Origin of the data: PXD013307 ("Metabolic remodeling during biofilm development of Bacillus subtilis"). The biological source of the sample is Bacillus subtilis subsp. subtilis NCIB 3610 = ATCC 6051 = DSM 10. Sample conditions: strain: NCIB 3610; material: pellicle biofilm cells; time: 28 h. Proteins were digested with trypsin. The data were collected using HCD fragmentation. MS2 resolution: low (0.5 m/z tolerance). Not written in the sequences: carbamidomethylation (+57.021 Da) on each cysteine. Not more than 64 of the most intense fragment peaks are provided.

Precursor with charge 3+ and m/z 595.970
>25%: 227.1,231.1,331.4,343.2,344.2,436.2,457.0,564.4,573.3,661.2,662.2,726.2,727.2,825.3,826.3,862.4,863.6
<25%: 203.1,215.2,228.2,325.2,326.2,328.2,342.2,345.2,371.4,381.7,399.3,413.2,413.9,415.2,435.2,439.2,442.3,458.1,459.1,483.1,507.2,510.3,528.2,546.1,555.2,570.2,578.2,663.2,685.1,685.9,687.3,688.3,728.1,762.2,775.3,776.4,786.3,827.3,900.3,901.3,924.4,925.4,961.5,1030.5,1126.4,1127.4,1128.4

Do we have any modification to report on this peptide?
None.

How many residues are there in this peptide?
15 residues in total.

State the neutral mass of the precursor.
It is 1784.888 Da, since (m/z − 1.00728) × 3 gives that value.

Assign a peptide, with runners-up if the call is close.
1) GRYSFDVVSNPEFLR (0.99)

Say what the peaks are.
564.4 y4
726.2 b6
661.2 y5
825.3 b7
331.4 y5²⁺
862.4 y7
727.2 b6 M+1
826.3 b7 M+1
436.2 a4
775.3 y6
413.2 b7²⁺
435.2 y3
924.4 b8
961.5 y8

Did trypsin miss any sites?
Total missed: 1 (after R2).